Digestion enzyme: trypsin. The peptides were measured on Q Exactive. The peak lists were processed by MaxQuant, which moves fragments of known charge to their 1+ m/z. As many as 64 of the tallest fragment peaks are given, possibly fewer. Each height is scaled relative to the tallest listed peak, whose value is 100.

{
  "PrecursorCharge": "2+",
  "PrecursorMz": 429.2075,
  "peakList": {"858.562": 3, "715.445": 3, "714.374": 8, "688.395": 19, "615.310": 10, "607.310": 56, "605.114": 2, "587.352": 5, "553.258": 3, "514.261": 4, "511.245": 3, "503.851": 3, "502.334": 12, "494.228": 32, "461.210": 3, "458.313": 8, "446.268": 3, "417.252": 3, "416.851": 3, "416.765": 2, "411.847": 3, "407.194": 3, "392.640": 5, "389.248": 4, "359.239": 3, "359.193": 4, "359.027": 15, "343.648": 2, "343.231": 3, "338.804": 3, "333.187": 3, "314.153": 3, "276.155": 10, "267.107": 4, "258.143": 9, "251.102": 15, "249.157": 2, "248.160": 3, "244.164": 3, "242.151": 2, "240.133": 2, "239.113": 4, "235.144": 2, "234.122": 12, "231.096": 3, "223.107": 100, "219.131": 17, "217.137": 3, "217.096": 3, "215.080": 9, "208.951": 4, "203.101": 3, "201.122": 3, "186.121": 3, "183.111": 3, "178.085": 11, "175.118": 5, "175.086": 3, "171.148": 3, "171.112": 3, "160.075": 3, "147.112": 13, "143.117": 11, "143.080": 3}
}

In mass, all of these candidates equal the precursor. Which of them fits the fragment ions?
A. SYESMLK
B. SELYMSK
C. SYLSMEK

C, that is, SYLSMEK. In terms of matched b and y ions, the counts are 3 for A, 1 for B and 6 for C.

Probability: 98%
Fragment assignments:
223.11  a2
607.31  y5
494.23  y4
251.10  b2
147.11  y1
276.16  y2
258.14  y2-H2O
407.19  y3
201.12  int(LS)
183.11  int(LS-H2O)